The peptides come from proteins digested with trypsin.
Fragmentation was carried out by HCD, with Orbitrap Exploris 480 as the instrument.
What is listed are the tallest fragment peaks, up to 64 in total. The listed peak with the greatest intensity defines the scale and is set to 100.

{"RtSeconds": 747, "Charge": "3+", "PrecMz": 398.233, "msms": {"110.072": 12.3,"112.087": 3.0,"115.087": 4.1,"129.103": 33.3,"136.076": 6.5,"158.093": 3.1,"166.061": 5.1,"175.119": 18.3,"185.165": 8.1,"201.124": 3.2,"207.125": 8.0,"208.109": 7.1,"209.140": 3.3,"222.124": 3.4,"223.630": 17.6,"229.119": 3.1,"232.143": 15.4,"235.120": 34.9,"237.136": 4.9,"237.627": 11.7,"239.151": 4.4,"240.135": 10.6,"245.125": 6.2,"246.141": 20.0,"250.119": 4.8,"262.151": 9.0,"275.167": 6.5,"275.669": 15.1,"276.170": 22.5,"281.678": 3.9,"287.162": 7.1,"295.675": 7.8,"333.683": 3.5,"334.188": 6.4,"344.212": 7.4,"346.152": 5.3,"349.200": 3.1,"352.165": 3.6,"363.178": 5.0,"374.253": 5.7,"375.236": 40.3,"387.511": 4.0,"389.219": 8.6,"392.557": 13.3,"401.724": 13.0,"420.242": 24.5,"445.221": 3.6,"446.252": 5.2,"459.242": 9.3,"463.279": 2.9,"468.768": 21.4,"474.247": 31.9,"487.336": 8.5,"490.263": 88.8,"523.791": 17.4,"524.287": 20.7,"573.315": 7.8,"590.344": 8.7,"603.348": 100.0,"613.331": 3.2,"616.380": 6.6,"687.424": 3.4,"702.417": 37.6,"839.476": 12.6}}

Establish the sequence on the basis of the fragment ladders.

Precursor: m/z 398.233; charge: 3+; neutral mass: 1191.677 Da.

y ions in order from the C-terminus, measured from water plus a proton (19.018):
y1 175.119: +156.101 = R
y2 262.151: +87.032 = S
y3 375.236: +113.085 = L/I
y4 490.263: +115.027 = D
y5 603.348: +113.085 = L/I
y6 702.417: +99.069 = V
y7 839.476: +137.059 = H
From the final y ion to the full peptide (MH+): 353.21 = unidentified residues

These singly charged ions give only part of the sequence: [353.21]HVLDLSR. Each L may be isoleucine.

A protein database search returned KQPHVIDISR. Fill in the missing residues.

- KQP: calculated 353.206, observed 353.21
The whole peptide comes to 1191.672 Da, against 1191.677 measured.

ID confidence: very strong, 99%
Labelled peaks:
m/z 110.07: imm H
m/z 112.09: imm R-NH3
m/z 158.09: y(1)-NH3
m/z 175.12: y(1)
m/z 201.12: int IS
m/z 207.13: int PH-CO
m/z 229.12: int ID
m/z 235.12: int PH
m/z 237.14: b(4)-H2O++
m/z 237.63: b(4)-NH3++
m/z 239.15: b(2)-H2O
m/z 240.14: b(2)-NH3
m/z 245.13: y(2)-NH3
m/z 246.14: b(4)++
m/z 262.15: y(2)
m/z 287.16: b(5)-NH3++
m/z 295.68: b(5)++
m/z 334.19: int PHV
m/z 363.18: int QPH
m/z 375.24: y(3)
m/z 392.56: precursor-NH3+++
m/z 420.24: y(7)++
m/z 468.77: y(8)++
m/z 474.25: b(4)-NH3
m/z 490.26: y(4)
m/z 523.79: y(9)-H2O++
m/z 524.29: y(9)-NH3++
m/z 573.32: b(5)-NH3
m/z 590.34: b(5)
m/z 603.35: y(5)
m/z 702.42: y(6)
m/z 839.48: y(7)